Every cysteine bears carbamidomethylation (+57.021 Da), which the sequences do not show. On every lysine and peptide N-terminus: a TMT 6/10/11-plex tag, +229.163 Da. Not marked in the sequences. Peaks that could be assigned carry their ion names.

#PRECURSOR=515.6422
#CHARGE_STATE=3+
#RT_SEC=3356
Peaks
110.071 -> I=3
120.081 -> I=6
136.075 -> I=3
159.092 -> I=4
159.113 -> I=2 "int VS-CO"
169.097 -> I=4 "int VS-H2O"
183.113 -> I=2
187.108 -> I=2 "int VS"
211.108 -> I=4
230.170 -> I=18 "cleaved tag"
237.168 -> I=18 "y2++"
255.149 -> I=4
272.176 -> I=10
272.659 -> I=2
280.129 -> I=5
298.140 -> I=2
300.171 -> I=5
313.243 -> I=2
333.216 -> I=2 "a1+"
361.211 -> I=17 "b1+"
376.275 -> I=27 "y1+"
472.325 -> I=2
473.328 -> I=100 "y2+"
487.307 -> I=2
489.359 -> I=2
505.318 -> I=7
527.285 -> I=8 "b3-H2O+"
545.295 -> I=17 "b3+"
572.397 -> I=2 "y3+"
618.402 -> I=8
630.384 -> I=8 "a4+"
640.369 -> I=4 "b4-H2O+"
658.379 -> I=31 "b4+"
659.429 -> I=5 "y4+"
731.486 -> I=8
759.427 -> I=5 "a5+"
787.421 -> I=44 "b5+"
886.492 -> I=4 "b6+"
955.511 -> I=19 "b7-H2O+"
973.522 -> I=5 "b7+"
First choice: MPSLEVSVPK
ID confidence: 99%
Calculated mass: 1543.9049 Da | Mass error: -0.1 ppm | Bond coverage: 8 of 9 | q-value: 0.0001 | Measured neutral mass: 1543.905 Da

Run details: Biological source: Mus musculus. Experimental condition: strain: C57BL/6N; sex: male and female mixed in TMT set. Enzymatic digestion was performed using trypsin. The measurements used Orbitrap Exploris 240 as the mass spectrometer and HCD for fragmentation.